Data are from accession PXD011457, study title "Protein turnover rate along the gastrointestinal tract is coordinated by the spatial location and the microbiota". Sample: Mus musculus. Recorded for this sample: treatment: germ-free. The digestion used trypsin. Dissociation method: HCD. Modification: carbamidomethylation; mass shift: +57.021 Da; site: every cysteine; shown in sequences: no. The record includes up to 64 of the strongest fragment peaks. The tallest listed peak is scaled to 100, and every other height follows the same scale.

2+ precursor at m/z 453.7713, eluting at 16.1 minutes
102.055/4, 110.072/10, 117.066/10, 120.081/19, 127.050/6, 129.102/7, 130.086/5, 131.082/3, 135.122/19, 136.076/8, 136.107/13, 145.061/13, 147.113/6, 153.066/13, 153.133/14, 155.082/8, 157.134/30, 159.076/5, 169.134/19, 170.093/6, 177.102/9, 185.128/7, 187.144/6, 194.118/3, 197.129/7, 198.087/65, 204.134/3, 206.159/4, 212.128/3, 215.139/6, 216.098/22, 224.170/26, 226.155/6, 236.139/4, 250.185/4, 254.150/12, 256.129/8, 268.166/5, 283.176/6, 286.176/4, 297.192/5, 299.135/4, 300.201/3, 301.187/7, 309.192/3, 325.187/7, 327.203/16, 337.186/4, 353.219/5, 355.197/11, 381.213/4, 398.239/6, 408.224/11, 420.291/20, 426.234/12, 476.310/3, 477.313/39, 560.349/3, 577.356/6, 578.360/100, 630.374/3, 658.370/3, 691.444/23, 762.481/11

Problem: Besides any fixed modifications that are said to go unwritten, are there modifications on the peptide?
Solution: Reportable modification: yes; a heavy SILAC label on K10.

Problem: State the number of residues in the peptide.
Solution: 10 residues in total.

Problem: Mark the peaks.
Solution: 153.13 y1 | 224.17 y2 | 420.29 y4 | 477.31 y5 | 578.36 y6 | 691.44 y7 | 762.48 y8 | 145.06 b2 | 216.10 b3 | 135.12 y1-H2O | 136.11 y1-NH3 | 206.16 y2-H2O | 560.35 y6-H2O | 127.05 b2-H2O | 198.09 b3-H2O | 117.07 a2 | 131.08 SA-CO internal | 155.08 GP internal | 157.13 AI-CO internal | 159.08 SA internal | 169.13 PV-CO internal | 185.13 AI internal | 187.14 IT-CO internal | 197.13 PV internal | 215.14 IT internal | 254.15 GPV internal | 256.13 TGP internal | 268.17 PVA internal | 286.18 AIT internal | 325.19 GPVA internal | 355.20 TGPV internal

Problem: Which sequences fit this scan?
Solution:
  GSAITGPVAK[+6.0201]	99%

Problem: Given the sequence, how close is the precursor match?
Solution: Calc. m/z 453.7712, error +0.3 ppm.

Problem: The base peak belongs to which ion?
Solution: m/z 578.360 is labelled y6, which refers to the last 6 residues (TGPVAK), charge 1+.

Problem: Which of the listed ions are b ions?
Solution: b2 and b3.